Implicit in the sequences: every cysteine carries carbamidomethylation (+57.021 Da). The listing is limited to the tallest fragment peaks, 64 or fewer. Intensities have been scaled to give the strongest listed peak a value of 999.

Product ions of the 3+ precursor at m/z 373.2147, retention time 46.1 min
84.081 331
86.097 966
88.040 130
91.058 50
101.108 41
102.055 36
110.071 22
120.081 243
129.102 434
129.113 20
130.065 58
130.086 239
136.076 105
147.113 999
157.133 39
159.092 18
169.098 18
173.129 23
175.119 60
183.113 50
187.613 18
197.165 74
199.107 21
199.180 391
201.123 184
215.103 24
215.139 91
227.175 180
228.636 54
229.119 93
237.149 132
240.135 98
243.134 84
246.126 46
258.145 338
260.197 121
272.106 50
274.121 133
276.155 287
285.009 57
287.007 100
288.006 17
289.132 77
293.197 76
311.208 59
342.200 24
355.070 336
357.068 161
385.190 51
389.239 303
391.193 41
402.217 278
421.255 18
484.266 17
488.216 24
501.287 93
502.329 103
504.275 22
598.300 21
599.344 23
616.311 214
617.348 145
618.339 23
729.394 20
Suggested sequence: KCLVN[Deamidated]LIEK (very high)
PTMs: deamidation on N5; Formula: C49H88N12O15S; Calculated monoisotopic mass: 1116.6213 Da; Mass error: +0.9 ppm; Intensity explained: 74%; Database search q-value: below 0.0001; Protein's organism: Homo sapiens; Order not shown by the fragments: K1-C2
Fragment annotation:
ion	m/z
K-NH3 immonium	84.08
L/I immonium	86.10
a1	101.11
E immonium	102.06
y1-H2O	129.10
y1-NH3	130.09
y1	147.11
internal-LI-CO	199.18
internal-N[Deamidated]L-CO	201.12
internal-VN[Deamidated]	215.10
internal-IE-CO	215.14
internal-LI	227.18
internal-N[Deamidated]L	229.12
internal-IE	243.13
internal-CL-CO	246.13
y2-H2O	258.15
b2-NH3	272.11
internal-CL	274.12
y2	276.16
b2	289.13
internal-N[Deamidated]LI	342.20
b3-NH3	385.19
y3	389.24
b3	402.22
b4-NH3	484.27
internal-CLVN[Deamidated]	488.22
b4	501.29
y4	502.33
b5-H2O	598.30
y5-H2O	599.34
b5	616.31
y5	617.35
b6	729.39

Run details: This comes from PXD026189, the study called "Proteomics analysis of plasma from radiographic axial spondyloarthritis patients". Sample species: Homo sapiens. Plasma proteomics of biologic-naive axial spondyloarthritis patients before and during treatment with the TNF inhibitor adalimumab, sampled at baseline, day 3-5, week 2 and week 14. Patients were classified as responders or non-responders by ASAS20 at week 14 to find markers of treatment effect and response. For digestion, trypsin was used. Acquisition instrument: Q Exactive HF.